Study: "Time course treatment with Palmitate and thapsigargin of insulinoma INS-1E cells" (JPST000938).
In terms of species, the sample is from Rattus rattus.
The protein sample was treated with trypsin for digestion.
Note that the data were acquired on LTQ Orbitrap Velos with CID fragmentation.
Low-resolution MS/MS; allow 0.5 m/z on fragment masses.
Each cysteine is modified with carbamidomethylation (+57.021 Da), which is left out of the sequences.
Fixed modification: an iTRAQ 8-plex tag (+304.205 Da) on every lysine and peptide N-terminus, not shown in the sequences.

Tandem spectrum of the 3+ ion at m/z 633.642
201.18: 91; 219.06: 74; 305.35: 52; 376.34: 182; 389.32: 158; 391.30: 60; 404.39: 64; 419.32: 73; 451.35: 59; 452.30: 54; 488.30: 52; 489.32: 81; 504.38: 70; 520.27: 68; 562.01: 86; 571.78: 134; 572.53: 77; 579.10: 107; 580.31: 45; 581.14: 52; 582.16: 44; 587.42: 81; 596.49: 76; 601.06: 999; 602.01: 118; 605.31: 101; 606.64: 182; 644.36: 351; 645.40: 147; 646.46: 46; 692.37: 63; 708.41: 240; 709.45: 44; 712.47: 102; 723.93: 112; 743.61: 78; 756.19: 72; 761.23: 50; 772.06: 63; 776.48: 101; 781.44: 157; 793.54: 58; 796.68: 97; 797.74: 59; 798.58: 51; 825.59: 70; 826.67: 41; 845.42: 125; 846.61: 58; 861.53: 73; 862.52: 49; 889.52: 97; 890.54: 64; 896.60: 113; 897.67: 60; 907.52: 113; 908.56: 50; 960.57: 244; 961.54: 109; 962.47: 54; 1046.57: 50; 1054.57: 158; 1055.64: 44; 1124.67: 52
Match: NCLTNFHGM[Oxidation]DLTR (confidence 99%)
Modifications: oxidation on M9
Calculated monoisotopic mass: 1897.9082 Da
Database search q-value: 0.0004
Neutral mass: 1897.904 Da
Residues whose order the peaks leave open: C2-L3, G8-M9, L11-R13
Assigned peaks: 389.32 [y3] | 391.30 [a1] | 419.32 [b1] | 504.38 [y4] | 587.42 [b7-H2O 2+] | 596.49 [b7 2+] | 692.37 [b3] | 708.41 [y6] | 709.45 [y6 M+1] | 776.48 [b4-NH3] | 793.54 [b4] | 845.42 [y7] | 846.61 [y7 M+1] | 889.52 [b5-H2O] | 907.52 [b5] | 908.56 [b5 M+1] | 1054.57 [b6] | 1055.64 [b6 M+1]